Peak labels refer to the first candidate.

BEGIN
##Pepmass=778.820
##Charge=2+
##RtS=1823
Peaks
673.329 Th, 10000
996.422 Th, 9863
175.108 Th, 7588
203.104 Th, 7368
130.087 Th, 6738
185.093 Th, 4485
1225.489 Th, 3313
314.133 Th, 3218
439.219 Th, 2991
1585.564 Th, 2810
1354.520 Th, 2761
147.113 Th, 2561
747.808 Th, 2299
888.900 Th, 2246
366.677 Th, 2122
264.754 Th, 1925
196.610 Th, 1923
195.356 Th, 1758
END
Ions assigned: 147.113 -> y1; 439.219 -> y3; 673.329 -> y5; 996.422 -> y7; 1225.489 -> y9; 1354.520 -> y10; 203.104 -> b2; 130.087 -> y1-NH3; 185.093 -> b2-H2O; 314.133 -> b3-H2O; 175.108 -> a2
Match: TTENN(deam)YC(cam)PHYEK [leaning, 80%]; or TTEN(deam)NYC(cam)PHYEK [doubtful, 20%]
Protein: Ephrin-B1 (EFNB1, P98172); Location: 308-319

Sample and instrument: Organism(s): Homo sapiens. The sample: strain: HMEC; material: cell line. Proteolysis was carried out with trypsin. Fragment ions were generated by HCD.